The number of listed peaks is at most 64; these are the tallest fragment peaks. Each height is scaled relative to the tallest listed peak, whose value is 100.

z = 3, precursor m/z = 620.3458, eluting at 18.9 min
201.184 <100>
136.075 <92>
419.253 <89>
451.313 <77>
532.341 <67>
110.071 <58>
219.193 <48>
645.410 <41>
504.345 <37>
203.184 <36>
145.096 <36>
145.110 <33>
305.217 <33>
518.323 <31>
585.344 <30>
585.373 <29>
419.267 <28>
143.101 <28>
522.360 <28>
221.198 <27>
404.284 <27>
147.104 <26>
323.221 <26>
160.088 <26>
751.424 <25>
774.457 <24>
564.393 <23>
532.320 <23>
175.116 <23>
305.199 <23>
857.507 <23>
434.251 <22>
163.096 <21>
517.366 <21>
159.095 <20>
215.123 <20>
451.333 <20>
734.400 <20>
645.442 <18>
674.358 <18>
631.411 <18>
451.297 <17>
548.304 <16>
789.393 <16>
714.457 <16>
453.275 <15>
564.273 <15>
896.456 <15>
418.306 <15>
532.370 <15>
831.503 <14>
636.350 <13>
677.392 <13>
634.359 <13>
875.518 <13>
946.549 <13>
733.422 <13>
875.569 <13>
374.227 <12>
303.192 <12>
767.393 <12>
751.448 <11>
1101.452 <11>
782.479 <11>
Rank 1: (itraq8)-NLLETAYNNAK(itraq8) [90%]
PTMs: an iTRAQ 8-plex tag on the N-terminus and an iTRAQ 8-plex tag on K11 | Molecular formula: C68[13C]14H135N21[15N]2O25 | Mass error: -13.7 ppm | Explained intensity: 27% | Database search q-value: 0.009 | Measured neutral mass: 1858.016 Da | Residues whose order the peaks leave open: L3-E4, Y7-N9
Fragment assignments: Imm-Y (136.075) | b1 (419.253) | y1 (451.313) | a2 (504.345) | y2 (522.360) | b2 (532.341) | y4-17 (733.422) | b4 (774.457) | b5-18 (857.507) | b5 (875.518) | b6 (946.549)

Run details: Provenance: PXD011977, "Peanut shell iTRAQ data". Organism: Arachis hypogaea. The digesting enzyme was trypsin. Measurements were performed with TripleTOF 5600 as the instrument.